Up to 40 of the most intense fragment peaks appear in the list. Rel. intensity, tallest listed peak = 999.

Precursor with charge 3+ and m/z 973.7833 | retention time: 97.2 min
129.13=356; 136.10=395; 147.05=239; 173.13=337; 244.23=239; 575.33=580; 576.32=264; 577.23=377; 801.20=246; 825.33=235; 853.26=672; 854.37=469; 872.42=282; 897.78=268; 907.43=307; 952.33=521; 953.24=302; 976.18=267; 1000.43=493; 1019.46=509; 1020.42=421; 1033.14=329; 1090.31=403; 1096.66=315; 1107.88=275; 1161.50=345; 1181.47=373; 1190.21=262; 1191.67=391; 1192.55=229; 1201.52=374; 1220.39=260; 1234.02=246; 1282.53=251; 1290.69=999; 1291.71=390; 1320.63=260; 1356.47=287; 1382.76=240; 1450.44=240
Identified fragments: [(147.05, "y1 +K"), (872.42, "y8"), (1019.46, "y9 +F"), (1191.67, "y11 +TA"), (853.26, "b9"), (952.33, "b10 +V"), (577.23, "b12++ +NS"), (801.20, "b16++"), (129.13, "y1-H2O"), (825.33, "a9"), (854.37, "b9 isotope"), (953.24, "b10 isotope"), (1020.42, "y9 isotope"), (1192.55, "y11 isotope")]
Suggested sequence: DAGHATDNAVNSAMNMGATAFNIDNVGIK, probability 0.90
Modifications: none
Chemical formula: C120H191N37O44S2
Calculated mass: 2918.3287 Da
Precursor mass error: -0.2 ppm
Intensity explained: 37%
Protein's organism: Xenopus laevis
Residues the ladder does not order: D1-A9, N11-S12, A13-M16, G17-A18, T19-A20, N22-I28

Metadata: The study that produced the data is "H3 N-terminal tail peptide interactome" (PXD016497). The sample comes from Xenopus laevis. Digestion of the proteins employed trypsin. MS2 spectra: HCD, acquired on Orbitrap Fusion. Fragments were measured at unit resolution, so match them within 0.5 m/z.